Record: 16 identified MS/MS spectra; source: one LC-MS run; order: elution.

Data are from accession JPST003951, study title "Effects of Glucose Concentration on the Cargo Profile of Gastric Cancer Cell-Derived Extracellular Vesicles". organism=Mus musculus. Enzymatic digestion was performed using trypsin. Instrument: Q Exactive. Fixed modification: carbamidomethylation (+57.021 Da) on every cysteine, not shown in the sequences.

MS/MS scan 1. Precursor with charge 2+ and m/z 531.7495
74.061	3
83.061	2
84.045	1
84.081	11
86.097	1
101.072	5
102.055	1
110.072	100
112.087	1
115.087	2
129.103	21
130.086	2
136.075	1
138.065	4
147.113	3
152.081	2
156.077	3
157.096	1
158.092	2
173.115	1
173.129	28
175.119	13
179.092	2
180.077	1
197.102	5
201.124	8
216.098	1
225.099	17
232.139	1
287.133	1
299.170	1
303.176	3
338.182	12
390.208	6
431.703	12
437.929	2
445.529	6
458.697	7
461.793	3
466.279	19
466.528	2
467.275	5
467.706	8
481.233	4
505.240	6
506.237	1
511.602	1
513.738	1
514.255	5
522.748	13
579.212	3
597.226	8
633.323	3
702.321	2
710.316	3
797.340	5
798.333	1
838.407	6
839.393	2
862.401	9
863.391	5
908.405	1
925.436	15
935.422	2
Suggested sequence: HSQEDYRK [0.90]
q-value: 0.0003
Fragment assignments:
| m/z | ion |
|---|---|
| 84.045 | E-H2O immonium |
| 84.081 | K-NH3 immonium |
| 101.072 | Q immonium |
| 102.055 | E immonium |
| 110.072 | H immonium |
| 112.087 | R-NH3 immonium |
| 129.103 | y1-H2O |
| 130.086 | y1-NH3 |
| 136.075 | Y immonium |
| 147.113 | y1 |
| 197.102 | a2 |
| 216.098 | internal-SQ |
| 225.099 | b2 |
| 458.697 | b7²⁺ |
| 466.279 | y3 |
| 522.748 | precursor-H2O²⁺ |
| 579.212 | b5-H2O |
| 597.226 | b5 |
| 838.407 | y6 |
| 908.405 | y7-NH3 |
| 925.436 | y7 |

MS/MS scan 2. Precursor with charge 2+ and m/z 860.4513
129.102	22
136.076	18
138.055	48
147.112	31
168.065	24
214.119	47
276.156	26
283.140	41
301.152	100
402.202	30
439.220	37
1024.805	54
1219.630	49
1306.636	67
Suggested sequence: VNSLSPADKQQIYEK [0.90]
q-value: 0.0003
Fragment assignments:
| m/z | ion |
|---|---|
| 129.102 | y1-H2O |
| 136.076 | Y immonium |
| 147.112 | y1 |
| 214.119 | b2 |
| 276.156 | y2 |
| 283.140 | b3-H2O |
| 301.152 | b3 |
| 402.202 | internal-NSLS |
| 439.220 | y3 |
| 1219.630 | y10 |

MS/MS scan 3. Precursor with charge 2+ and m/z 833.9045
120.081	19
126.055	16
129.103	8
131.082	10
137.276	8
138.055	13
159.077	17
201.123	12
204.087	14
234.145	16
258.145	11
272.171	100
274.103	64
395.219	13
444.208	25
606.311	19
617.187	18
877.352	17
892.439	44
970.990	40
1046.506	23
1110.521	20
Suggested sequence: SADIGIAM[+15.9949]GQTGTDVSK [0.90]
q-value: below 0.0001
Fragment assignments:
| m/z | ion |
|---|---|
| 129.103 | y1-H2O |
| 131.082 | a2 |
| 159.077 | b2 |
| 234.145 | y2 |
| 274.103 | b3 |
| 444.208 | b5 |
| 606.311 | y6 |
| 892.439 | y9 |
| 1110.521 | y11 |

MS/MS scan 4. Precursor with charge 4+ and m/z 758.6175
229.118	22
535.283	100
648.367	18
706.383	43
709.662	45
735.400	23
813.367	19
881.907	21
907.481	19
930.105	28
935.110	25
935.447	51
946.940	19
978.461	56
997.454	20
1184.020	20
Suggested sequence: VETVNREPLTMHSDREDDTASISTATR [0.90]
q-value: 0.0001
Fragment assignments:
| m/z | ion |
|---|---|
| 229.118 | b2 |
| 535.283 | y5 |
| 648.367 | y6 |
| 735.400 | y7 |
| 907.481 | y9 |
| 935.110 | y25³⁺ |
| 935.447 | y25³⁺ iso1 |
| 997.454 | y18²⁺ |
| 1184.020 | b21-NH3²⁺ |

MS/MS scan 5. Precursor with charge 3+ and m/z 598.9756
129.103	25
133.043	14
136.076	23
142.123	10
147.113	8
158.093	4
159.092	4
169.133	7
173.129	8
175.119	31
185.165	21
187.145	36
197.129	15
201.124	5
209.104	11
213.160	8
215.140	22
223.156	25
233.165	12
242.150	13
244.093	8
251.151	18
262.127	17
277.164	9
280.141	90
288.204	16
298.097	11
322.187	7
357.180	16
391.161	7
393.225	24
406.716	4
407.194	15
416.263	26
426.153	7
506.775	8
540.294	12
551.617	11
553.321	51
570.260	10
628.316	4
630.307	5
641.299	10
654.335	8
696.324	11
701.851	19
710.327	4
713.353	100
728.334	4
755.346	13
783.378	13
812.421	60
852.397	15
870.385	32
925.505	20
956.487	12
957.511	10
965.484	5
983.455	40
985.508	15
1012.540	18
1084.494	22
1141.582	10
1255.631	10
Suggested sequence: AAHIFNESLVCHQIR [0.99]
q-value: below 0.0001
Fragment assignments:
| m/z | ion |
|---|---|
| 133.043 | C(cam) immonium |
| 158.093 | y1-NH3 |
| 173.129 | internal-SL-CO |
| 175.119 | y1 |
| 185.165 | internal-LV-CO |
| 201.124 | internal-SL |
| 209.104 | internal-AH |
| 213.160 | internal-LV |
| 223.156 | internal-HI-CO |
| 242.150 | internal-QI |
| 244.093 | internal-NE |
| 251.151 | internal-HI |
| 262.127 | b3-H2O |
| 277.164 | y4²⁺ |
| 280.141 | b3 |
| 288.204 | y2 |
| 298.097 | internal-CH |
| 322.187 | internal-AHI |
| 357.180 | y5²⁺ |
| 391.161 | internal-FNE |
| 393.225 | b4 |
| 406.716 | y6²⁺ |
| 416.263 | y3 |
| 426.153 | internal-CHQ |
| 506.775 | y8²⁺ |
| 540.294 | b5 |
| 551.617 | y13³⁺ |
| 553.321 | y4 |
| 628.316 | y10²⁺ |
| 654.335 | b6 |
| 696.324 | y5-NH3 |
| 701.851 | y11²⁺ |
| 713.353 | y5 |
| 783.378 | b7 |
| 812.421 | y6 |
| 852.397 | b8-H2O |
| 925.505 | y7 |
| 965.484 | b9-H2O |
| 1012.540 | y8 |
| 1141.582 | y9 |
| 1255.631 | y10 |

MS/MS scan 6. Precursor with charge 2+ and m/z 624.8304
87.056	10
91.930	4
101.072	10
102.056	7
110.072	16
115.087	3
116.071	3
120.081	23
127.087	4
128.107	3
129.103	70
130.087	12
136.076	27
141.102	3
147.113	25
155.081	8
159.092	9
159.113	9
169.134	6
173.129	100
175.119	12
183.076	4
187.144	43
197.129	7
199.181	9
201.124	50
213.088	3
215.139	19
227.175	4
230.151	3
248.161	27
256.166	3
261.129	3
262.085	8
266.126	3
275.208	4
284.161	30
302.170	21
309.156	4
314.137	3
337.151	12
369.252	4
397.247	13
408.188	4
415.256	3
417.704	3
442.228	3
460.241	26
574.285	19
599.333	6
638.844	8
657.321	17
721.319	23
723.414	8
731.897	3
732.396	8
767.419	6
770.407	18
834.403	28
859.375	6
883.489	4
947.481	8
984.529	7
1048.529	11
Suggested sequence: SLTLLM[+15.9949]NPDTK [0.99]
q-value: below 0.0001
Fragment assignments:
| m/z | ion |
|---|---|
| 87.056 | N immonium |
| 129.103 | y1-H2O |
| 130.087 | y1-NH3 |
| 147.113 | y1 |
| 173.129 | a2 |
| 187.144 | internal-LT-CO |
| 197.129 | internal-LT-H2O |
| 199.181 | internal-LL-CO |
| 201.124 | b2 |
| 213.088 | internal-PD |
| 215.139 | internal-LT |
| 227.175 | internal-LL |
| 230.151 | y2-H2O |
| 248.161 | y2 |
| 261.129 | internal-LM[+15.9949] |
| 262.085 | internal-M[+15.9949]N |
| 284.161 | b3-H2O |
| 302.170 | b3 |
| 314.137 | internal-PDT |
| 397.247 | b4-H2O |
| 415.256 | b4 |
| 417.704 | y7²⁺ |
| 442.228 | y4-H2O |
| 460.241 | y4 |
| 574.285 | y5 |
| 657.321 | y6-CH4SO |
| 721.319 | y6 |
| 770.407 | y7-CH4SO |
| 834.403 | y7 |
| 883.489 | y8-CH4SO |
| 947.481 | y8 |
| 1048.529 | y9 |

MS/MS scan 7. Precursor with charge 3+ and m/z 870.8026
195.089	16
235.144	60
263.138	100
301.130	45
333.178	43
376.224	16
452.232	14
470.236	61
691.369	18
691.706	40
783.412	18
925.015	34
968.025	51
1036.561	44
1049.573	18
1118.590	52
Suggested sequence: VYIYHSSSGGLLRQPQQIIHGEK [0.90]
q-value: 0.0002
Fragment assignments:
| m/z | ion |
|---|---|
| 195.089 | internal-HG |
| 235.144 | a2 |
| 263.138 | b2 |
| 301.130 | internal-YH |
| 333.178 | y3 |
| 376.224 | b3 |
| 452.232 | y4-H2O |
| 470.236 | y4 |
| 968.025 | y18²⁺ |
| 1036.561 | y19²⁺ |
| 1049.573 | y9 |

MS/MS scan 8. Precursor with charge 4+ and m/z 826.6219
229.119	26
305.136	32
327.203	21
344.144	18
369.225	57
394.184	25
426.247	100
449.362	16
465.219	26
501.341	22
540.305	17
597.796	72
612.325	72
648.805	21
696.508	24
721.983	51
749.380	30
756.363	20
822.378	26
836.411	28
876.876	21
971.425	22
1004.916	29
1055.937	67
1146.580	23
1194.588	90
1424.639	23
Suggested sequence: HANAACELPEREEGEGEETPNFSHWGPPR [0.90]
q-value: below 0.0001
Fragment assignments:
| m/z | ion |
|---|---|
| 305.136 | b3-H2O |
| 369.225 | y3 |
| 394.184 | b4 |
| 426.247 | y4 |
| 465.219 | b5 |
| 597.796 | y10²⁺ |
| 612.325 | y5 |
| 749.380 | y6 |
| 836.411 | y7 |
| 1004.916 | b18²⁺ |
| 1194.588 | y10 |

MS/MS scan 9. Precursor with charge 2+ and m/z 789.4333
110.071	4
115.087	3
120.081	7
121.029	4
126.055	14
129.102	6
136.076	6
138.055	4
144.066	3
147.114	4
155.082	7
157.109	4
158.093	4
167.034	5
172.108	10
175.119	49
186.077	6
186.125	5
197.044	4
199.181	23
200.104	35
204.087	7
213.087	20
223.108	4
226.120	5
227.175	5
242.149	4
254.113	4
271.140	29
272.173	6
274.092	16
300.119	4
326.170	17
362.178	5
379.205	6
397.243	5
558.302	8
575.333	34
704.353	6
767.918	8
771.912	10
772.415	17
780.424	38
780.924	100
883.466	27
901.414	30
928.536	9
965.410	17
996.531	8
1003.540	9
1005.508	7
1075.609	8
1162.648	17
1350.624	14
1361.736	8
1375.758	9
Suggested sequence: QAAQSFTLRPVGFR [0.90]
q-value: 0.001
Fragment assignments:
| m/z | ion |
|---|---|
| 120.081 | F immonium |
| 157.109 | y1-H2O |
| 158.093 | y1-NH3 |
| 172.108 | a2 |
| 175.119 | y1 |
| 200.104 | b2 |
| 254.113 | b3-NH3 |
| 271.140 | b3 |
| 362.178 | y3-NH3 |
| 379.205 | y3 |
| 558.302 | y5-NH3 |
| 575.333 | y5 |
| 780.424 | precursor-H2O²⁺ |
| 780.924 | precursor-NH3²⁺ |
| 928.536 | y8-NH3 |
| 1003.540 | b9 |
| 1075.609 | y9-NH3 |
| 1162.648 | y10-NH3 |
| 1361.736 | y12-NH3 |

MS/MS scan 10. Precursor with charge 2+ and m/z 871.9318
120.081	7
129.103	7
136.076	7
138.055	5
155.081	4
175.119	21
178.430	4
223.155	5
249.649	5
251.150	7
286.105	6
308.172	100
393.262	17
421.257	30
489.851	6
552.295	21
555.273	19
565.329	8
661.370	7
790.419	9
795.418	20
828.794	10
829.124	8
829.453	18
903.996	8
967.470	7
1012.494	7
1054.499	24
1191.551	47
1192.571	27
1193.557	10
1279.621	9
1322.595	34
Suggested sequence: LGHLMHSGDLCLSFR [0.99]
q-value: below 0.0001
Fragment assignments:
| m/z | ion |
|---|---|
| 120.081 | F immonium |
| 175.119 | y1 |
| 223.155 | internal-HL-CO |
| 251.150 | internal-HL |
| 308.172 | b3 |
| 393.262 | a4 |
| 421.257 | b4 |
| 552.295 | b5 |
| 795.418 | y6 |
| 967.470 | y8 |
| 1054.499 | y9 |
| 1191.551 | y10 |
| 1322.595 | y11 |

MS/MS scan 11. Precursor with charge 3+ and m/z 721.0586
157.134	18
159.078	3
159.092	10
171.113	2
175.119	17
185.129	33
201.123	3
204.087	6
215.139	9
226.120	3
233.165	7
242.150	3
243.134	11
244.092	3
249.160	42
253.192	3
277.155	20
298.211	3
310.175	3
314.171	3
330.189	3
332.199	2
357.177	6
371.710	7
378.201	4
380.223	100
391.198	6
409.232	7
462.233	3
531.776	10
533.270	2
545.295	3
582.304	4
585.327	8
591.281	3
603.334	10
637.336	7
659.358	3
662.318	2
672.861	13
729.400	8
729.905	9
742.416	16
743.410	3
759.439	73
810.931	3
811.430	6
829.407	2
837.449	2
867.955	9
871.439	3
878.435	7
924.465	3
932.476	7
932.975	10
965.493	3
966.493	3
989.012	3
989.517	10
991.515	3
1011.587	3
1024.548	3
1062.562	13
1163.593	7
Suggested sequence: IALENYLAALQSDPPRPHR [0.99]
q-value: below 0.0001
Fragment assignments:
| m/z | ion |
|---|---|
| 157.134 | a2 |
| 175.119 | y1 |
| 185.129 | b2 |
| 215.139 | internal-LE-CO |
| 242.150 | internal-LQ |
| 243.134 | internal-LE |
| 244.092 | internal-EN |
| 249.160 | internal-YL-CO |
| 277.155 | internal-YL |
| 298.211 | b3 |
| 314.171 | internal-ALE |
| 357.177 | internal-LEN |
| 371.710 | y6-NH3²⁺ |
| 380.223 | y6²⁺ |
| 391.198 | internal-NYL |
| 409.232 | y3 |
| 462.233 | internal-NYLA |
| 585.327 | internal-PPRPH |
| 637.336 | y11²⁺ |
| 672.861 | y12²⁺ |
| 729.400 | y13²⁺ |
| 729.905 | y13²⁺ iso1 |
| 742.416 | y6-NH3 |
| 759.439 | y6 |
| 810.931 | y14²⁺ |
| 811.430 | y14²⁺ iso1 |
| 867.955 | y15²⁺ |
| 871.439 | b8-NH3 |
| 932.476 | y16²⁺ |
| 932.975 | y16²⁺ iso1 |
| 989.012 | y17²⁺ |
| 1024.548 | y18²⁺ |

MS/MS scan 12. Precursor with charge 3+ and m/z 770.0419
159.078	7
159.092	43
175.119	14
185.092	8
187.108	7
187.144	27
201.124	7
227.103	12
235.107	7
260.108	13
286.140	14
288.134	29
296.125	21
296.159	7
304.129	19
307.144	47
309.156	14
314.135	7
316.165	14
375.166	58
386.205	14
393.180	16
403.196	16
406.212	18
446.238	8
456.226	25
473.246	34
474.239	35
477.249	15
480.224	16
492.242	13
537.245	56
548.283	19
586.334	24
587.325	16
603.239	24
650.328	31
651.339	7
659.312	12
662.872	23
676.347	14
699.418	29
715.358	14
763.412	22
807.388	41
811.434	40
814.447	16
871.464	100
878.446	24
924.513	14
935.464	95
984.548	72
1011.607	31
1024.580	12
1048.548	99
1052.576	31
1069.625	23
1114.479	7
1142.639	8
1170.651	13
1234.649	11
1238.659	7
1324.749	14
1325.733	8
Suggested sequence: ISANIDTPEGGFDAIMQAAVCK [0.90]
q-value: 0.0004
Fragment assignments:
| m/z | ion |
|---|---|
| 201.124 | b2 |
| 307.144 | y2 |
| 386.205 | b4 |
| 406.212 | y3 |
| 477.249 | y4 |
| 548.283 | y5 |
| 659.312 | y6-NH3 |
| 676.347 | y6 |
| 715.358 | b7 |
| 807.388 | y7 |

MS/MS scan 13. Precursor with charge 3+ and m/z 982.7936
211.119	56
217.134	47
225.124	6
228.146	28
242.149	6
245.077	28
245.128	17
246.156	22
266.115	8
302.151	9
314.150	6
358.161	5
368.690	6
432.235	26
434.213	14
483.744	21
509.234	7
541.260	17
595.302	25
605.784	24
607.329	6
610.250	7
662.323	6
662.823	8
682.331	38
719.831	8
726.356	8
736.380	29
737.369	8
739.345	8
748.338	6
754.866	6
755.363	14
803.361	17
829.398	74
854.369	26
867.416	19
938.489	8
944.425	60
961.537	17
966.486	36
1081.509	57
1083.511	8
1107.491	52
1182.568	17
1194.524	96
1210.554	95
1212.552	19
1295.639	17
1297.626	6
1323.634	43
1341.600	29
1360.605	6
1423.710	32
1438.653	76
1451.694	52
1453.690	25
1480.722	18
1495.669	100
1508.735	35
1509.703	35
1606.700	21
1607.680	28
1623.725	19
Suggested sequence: ARPPGQEMVDELQGPFSYDFSYWAR [0.99]
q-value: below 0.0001
Fragment assignments:
| m/z | ion |
|---|---|
| 211.119 | b2-NH3 |
| 217.134 | internal-PF-CO |
| 228.146 | b2 |
| 242.149 | internal-LQ |
| 245.077 | internal-DE |
| 245.128 | internal-PF |
| 246.156 | y2 |
| 302.151 | internal-GPF |
| 358.161 | internal-DEL |
| 368.690 | b7²⁺ |
| 432.235 | y3 |
| 434.213 | b8²⁺ |
| 483.744 | b9²⁺ |
| 509.234 | internal-PPGQE |
| 541.260 | b10²⁺ |
| 595.302 | y4 |
| 605.784 | b11²⁺ |
| 607.329 | b6 |
| 610.250 | internal-PFSYD |
| 662.323 | b12²⁺ |
| 662.823 | b12²⁺ iso1 |
| 682.331 | y5 |
| 719.831 | y11²⁺ |
| 726.356 | b13²⁺ |
| 736.380 | b7 |
| 739.345 | y12-H2O²⁺ |
| 748.338 | y12²⁺ |
| 754.866 | b14²⁺ |
| 803.361 | y13-H2O²⁺ |
| 829.398 | y6 |
| 867.416 | b8 |
| 938.489 | a9 |
| 944.425 | y7 |
| 966.486 | b9 |
| 1081.509 | b10 |
| 1107.491 | y8 |
| 1194.524 | y9 |
| 1210.554 | b11 |
| 1295.639 | a12 |
| 1323.634 | b12 |
| 1341.600 | y10 |
| 1423.710 | a13 |
| 1438.653 | y11 |
| 1451.694 | b13 |
| 1480.722 | a14 |
| 1495.669 | y12 |
| 1508.735 | b14 |
| 1606.700 | y13-NH3 |
| 1623.725 | y13 |

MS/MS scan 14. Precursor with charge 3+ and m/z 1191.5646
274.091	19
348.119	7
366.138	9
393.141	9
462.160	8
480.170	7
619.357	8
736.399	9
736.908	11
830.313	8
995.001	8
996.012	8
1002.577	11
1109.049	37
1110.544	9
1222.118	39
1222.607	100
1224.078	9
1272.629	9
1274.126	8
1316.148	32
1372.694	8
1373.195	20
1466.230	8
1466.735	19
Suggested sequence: NDYSYWLSTPEPMPMSMAPISGDNIRPFISR [0.90]
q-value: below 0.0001
Fragment assignments:
| m/z | ion |
|---|---|
| 393.141 | b3 |
| 462.160 | b4-H2O |
| 480.170 | b4 |
| 619.357 | y5 |
| 736.399 | y13²⁺ |
| 995.001 | y18²⁺ |
| 1002.577 | y8 |
| 1109.049 | y20²⁺ |
| 1222.118 | y22²⁺ |
| 1272.629 | y23²⁺ |
| 1316.148 | y24²⁺ |
| 1372.694 | y25²⁺ |
| 1373.195 | y25²⁺ iso1 |

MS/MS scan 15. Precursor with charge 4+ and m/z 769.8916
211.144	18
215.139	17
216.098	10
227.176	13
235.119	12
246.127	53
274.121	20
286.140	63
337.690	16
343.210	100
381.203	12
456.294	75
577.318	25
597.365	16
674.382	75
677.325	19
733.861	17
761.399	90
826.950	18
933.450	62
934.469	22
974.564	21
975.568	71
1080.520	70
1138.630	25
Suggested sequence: LSVSPLPTLTEDDELLCLFGDSPPHPAR [0.90]
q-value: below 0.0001
Fragment assignments:
| m/z | ion |
|---|---|
| 211.144 | internal-PL |
| 215.139 | internal-TL |
| 227.176 | internal-LL |
| 235.119 | internal-PH |
| 246.127 | internal-LC-CO |
| 274.121 | internal-LC |
| 337.690 | y6²⁺ |
| 343.210 | y3 |
| 381.203 | y7²⁺ |
| 577.318 | y5 |
| 597.365 | b6 |
| 674.382 | y6 |
| 677.325 | y12²⁺ |
| 733.861 | y13²⁺ |
| 761.399 | y7 |
| 933.450 | y9 |
| 1080.520 | y10 |
| 1138.630 | b11 |

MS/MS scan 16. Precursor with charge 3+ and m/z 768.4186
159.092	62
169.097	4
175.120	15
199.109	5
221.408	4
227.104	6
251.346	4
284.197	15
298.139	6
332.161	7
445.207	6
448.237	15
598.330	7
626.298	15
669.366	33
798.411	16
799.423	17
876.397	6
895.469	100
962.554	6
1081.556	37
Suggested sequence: LGIISPAYFFLWPEAFLYR [0.90]
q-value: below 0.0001
Fragment assignments:
| m/z | ion |
|---|---|
| 159.092 | W immonium |
| 169.097 | internal-PA |
| 175.120 | y1 |
| 199.109 | internal-PE-CO |
| 227.104 | internal-PE |
| 284.197 | b3 |
| 298.139 | internal-PEA |
| 332.161 | internal-PAY |
| 445.207 | internal-PEAF |
| 448.237 | y7²⁺ |
| 598.330 | y4 |
| 626.298 | internal-PAYFF |
| 669.366 | y5 |
| 798.411 | y6 |
| 895.469 | y7 |
| 962.554 | b9 |
| 1081.556 | y8 |